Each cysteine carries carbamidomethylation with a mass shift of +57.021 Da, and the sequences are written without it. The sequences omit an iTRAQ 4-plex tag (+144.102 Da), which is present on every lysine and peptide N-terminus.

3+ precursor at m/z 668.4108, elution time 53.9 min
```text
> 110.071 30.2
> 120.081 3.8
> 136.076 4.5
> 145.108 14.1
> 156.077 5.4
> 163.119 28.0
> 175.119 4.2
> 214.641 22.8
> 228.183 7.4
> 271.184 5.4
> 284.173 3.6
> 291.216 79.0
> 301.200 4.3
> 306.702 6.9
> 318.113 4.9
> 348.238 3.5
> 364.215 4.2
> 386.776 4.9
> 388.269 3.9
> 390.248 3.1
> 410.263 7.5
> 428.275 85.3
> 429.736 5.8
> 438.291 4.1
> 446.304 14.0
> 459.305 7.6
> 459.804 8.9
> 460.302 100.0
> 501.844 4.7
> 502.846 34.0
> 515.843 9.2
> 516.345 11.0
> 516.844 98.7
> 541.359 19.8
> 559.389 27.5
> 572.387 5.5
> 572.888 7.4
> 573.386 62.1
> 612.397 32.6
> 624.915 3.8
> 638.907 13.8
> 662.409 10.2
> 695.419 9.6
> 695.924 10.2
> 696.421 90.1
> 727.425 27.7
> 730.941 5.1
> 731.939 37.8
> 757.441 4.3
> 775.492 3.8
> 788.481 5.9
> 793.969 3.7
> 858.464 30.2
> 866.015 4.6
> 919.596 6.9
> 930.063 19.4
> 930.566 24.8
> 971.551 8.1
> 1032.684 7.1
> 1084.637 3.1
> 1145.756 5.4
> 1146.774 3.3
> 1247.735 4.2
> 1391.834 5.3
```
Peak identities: y1 +K at 291.216; y2 +H at 428.275; y2++ at 214.641; y3 +I at 541.359; y3++ at 271.184; y4 +A at 612.397; y4++ at 306.702; y5 +D at 727.425; y5++ at 364.215; y6 +M at 858.464; y6++ at 429.736; y7 +I at 971.551; y8 +L at 1084.637; y11++ +KTE at 793.969; b4 at 919.596; b4++ at 460.302; b5 +L at 1032.684; b5++ at 516.844; b6 +I at 1145.756; b6++ at 573.386; b7++ +M at 638.907; b8 +D at 1391.834; b8++ at 696.421; b9++ +A at 731.939; b10++ +I at 788.481; y2-H2O at 410.263; b3-H2O++ at 386.776; prec-H2O+++ at 662.409; internal-MDA at 318.113; imm(H) at 110.071; whole tag at 145.108; b6 iso1 at 1146.774
Peptide candidates:
1. KKTELIMDAIHK (prob. 0.99)
Molecular formula: C79[13C]12H159N21[15N]4O22S
Calculated mass: 2002.2096 Da
Precursor error: +0.5 ppm
Explained intensity: 74%
Protein: Proline-serine-threonine phosphatase-interacting protein 2 (PSTPIP2, Q9H939)
Species: Homo sapiens
Neutral mass: 2002.211 Da
Order not shown by the fragments: K2-E4

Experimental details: Organism: Homo sapiens. Sample conditions: strain: HCT116; material: cells; health: colorectal cancer; itraq mix: metastatic clone (116, 117) vs non-metastatic parent clone (114, 115). The protease used was trypsin. These spectra were measured on LTQ Orbitrap Velos.